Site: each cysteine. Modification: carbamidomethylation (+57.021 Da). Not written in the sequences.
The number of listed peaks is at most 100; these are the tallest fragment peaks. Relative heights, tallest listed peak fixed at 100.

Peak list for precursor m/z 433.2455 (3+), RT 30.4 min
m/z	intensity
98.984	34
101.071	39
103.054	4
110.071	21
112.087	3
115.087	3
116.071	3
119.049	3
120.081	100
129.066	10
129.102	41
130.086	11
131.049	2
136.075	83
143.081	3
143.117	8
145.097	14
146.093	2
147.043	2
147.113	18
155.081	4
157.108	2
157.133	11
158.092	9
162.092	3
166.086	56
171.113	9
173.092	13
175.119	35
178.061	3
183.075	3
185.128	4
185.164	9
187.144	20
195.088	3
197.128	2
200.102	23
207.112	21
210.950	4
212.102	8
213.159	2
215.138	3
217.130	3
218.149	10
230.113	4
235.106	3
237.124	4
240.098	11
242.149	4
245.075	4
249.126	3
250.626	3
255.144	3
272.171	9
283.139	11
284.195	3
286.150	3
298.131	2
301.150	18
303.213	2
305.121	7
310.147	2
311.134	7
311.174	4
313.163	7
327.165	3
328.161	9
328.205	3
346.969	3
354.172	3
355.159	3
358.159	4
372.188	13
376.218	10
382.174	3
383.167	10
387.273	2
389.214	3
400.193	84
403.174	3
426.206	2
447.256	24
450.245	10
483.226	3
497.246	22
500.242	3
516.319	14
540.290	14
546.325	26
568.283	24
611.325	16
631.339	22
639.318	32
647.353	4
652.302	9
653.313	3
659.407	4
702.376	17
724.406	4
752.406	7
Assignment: RAGDPAAIVAASAK
Conf.: 0.99
Molecular formula: C55H96N18O18 | Mass error: -0.3 ppm
Peak annotations: y1 (147.11); y2 (218.15); y4 (376.22); y5 (447.26); y6 (546.33); y7 (659.41); b4 (400.19); b5 (497.25); b5++ (249.13); b6 (568.28); b7 (639.32); b8 (752.41); y1-H2O (129.10); y1-NH3 (130.09); b4-NH3 (383.17); a6 (540.29); a7 (611.33); a8 (724.41); internal AAS-H2O (212.10); internal AAS (230.11); internal VAA (242.15); internal AIV (284.20); internal AASA (301.15); internal DPAA (355.16); imm(R-NH3) (112.09)

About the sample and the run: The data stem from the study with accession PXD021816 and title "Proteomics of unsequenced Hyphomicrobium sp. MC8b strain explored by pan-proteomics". This one is from Hyphomicrobium sp. MC8b. Conditions of this sample: strain: MC8b; material: cells; medium: mineral minimal medium; time: exponential phase; genome: PRJEB40967. The peptides come from proteins digested with trypsin. Spectra were acquired on Q Exactive HF.